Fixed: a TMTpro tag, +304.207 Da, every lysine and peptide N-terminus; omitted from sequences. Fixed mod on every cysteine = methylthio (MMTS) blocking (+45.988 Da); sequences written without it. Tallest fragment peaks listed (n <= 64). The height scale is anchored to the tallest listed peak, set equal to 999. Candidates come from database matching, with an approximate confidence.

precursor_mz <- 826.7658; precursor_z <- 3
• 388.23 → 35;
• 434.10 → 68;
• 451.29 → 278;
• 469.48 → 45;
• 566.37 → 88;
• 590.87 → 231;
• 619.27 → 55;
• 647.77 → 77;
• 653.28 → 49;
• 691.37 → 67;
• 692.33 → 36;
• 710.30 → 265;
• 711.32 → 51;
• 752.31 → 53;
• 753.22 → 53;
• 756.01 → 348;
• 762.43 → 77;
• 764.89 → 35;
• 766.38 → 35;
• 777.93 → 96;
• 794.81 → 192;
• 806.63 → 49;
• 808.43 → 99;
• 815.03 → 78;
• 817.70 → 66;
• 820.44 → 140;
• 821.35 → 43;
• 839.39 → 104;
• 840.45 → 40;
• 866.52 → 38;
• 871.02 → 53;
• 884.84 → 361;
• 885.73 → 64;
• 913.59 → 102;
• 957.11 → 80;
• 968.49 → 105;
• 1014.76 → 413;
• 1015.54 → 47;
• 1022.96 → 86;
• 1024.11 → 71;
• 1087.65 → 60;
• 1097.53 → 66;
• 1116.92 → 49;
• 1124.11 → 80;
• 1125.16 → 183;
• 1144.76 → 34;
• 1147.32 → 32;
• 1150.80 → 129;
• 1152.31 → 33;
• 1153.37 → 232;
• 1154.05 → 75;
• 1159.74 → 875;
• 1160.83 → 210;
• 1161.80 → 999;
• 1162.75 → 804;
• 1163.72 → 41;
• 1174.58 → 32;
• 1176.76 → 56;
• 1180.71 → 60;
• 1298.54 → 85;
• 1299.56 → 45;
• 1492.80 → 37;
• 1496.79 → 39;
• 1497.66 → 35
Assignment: EKAGGEGGSEEEGSDK, probability 99%
Modified residues: only the fixed ones
Theoretical neutral mass: 2477.2703 Da
Intensity explained: 38%
Bonds covered: 12 of 15
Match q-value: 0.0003
Neutral mass: 2477.276 Da
Ions assigned: 1014.76 = b15++ | 884.84 = b12++ | 756.01 = b10++ | 451.29 = y1 | 710.30 = y4 | 590.87 = b6++ | 820.44 = b11++ | 968.49 = y6 | 839.39 = y5 | 913.59 = b13++ | 566.37 = y2 | 1022.96 = y15++ | 1298.54 = y10 | 957.11 = b14++ | 647.77 = b8++ | 691.37 = b9++ | 1097.53 = y7 | 1180.71 = b6 | 619.27 = b7++ | 711.32 = y4 13C | 653.28 = y3 | 1299.56 = y10 13C | 840.45 = y5 13C | 866.52 = b2 | 1492.80 = b10-H2O

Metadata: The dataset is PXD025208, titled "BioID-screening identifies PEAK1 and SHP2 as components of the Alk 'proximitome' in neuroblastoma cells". Sample origin: Homo sapiens. Sample details: strain: neuroblastoma cell line expressing inducible ALK-BirA*; material: cells; extract: streptavidin pull-down of biotinylated proteins. Proteolysis was carried out with trypsin. Fragment spectra were generated by CID and measured on Orbitrap Fusion Lumos. MS2 resolution: low (0.5 m/z tolerance).